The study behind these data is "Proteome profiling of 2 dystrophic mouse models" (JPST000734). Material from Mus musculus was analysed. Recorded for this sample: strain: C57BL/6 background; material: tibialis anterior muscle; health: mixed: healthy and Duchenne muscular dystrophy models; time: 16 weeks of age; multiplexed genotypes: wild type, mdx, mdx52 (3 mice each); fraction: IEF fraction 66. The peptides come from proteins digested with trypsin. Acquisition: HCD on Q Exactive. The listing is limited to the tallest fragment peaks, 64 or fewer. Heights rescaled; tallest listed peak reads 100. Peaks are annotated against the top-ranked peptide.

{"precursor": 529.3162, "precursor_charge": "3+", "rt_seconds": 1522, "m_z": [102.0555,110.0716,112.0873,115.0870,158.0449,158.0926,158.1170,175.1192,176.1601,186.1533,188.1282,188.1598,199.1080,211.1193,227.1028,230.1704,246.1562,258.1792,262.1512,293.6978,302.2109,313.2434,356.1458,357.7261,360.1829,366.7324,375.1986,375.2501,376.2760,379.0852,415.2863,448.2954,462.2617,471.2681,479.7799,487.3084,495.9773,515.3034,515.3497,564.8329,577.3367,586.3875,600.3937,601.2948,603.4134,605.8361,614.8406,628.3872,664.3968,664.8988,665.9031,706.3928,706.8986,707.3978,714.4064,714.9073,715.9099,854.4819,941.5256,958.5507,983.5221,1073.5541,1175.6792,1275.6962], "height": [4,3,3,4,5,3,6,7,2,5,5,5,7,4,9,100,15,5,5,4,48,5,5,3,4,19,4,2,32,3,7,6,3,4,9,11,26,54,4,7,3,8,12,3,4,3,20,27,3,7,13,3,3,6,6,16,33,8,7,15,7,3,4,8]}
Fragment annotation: y(1)+ +K[TMT6plex] = 376.28; y(3)+ +AR = 603.41; y(3)++ = 302.21; y(4)++ +E = 366.73; y(6)+ +PE = 958.55; y(6)++ = 479.78; b(2)+ +[TMT6plex]-GK[Succinyl] = 515.30; b(3)+ +L = 628.39; b(5)+ +PE = 854.48; b(6)+ +E = 983.52; b(8)++ +AR = 605.84; y(2)-NH3+ = 515.35; y(2)-NH3++ = 258.18; y(3)-NH3+ = 586.39; y(3)-NH3++ = 293.70; y(4)-H2O++ = 357.73; y(6)-NH3+ = 941.53; y(6)-NH3++ = 471.27; a(2)+ = 487.31; a(3)+ = 600.39; int(PE-CO) = 199.11; int(PE) = 227.10; int(PEE) = 356.15; E immonium = 102.06; R-NH3 immonium = 112.09; whole tag = 230.17
Proposed peptides: {"[TMT6plex]-GK[Succinyl]LPEEARK[TMT6plex]": "fairly high, 90%"}
Modified residues: a TMT 6/10/11-plex tag on the N-terminus, succinylation on K2 and a TMT 6/10/11-plex tag on K9
Error: +1.7 ppm
Matched intensity: 60%
Observed mass: 1584.927 Da